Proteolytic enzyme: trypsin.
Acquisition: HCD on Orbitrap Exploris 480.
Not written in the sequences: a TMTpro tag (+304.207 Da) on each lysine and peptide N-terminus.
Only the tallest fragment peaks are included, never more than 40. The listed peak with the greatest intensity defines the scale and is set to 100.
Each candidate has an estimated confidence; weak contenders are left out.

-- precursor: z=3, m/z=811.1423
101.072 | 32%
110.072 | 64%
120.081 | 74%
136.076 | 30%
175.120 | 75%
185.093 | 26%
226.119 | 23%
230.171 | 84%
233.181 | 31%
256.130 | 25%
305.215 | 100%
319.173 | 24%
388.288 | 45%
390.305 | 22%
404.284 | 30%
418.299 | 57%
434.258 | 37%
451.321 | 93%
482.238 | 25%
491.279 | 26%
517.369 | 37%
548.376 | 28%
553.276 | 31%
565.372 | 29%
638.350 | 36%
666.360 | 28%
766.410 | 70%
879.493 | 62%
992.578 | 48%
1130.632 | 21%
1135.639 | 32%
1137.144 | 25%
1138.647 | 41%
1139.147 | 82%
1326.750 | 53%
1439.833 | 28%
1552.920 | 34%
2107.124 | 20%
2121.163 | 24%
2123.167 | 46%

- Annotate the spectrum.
  101.072 is imm. Q, 120.081 is imm. F, 136.076 is imm. Y, 175.120 is y1, 305.215 is whole tag, 319.173 is y3, 434.258 is b1, 482.238 is y4, 491.279 is b2, 553.276 is y5, 638.350 is b3, 666.360 is y6, 766.410 is b4, 879.493 is b5, 992.578 is b6, 1326.750 is y9, 1439.833 is y10, 1552.920 is y11

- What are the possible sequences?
  1) EGFQLLLNNKLAYGSR, 0.99

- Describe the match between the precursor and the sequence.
  Compared with the calculated m/z (811.1366), the error amounts to +7.0 ppm.

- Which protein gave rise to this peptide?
  Regulator of microtubule dynamics protein 3 (Rmdn3, Q3UJU9), residues 259 to 274.

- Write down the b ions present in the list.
  b1, b2, b3, b4, b5 and b6.

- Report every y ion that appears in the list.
  y1, y3, y4, y5, y6, y9, y10 and y11.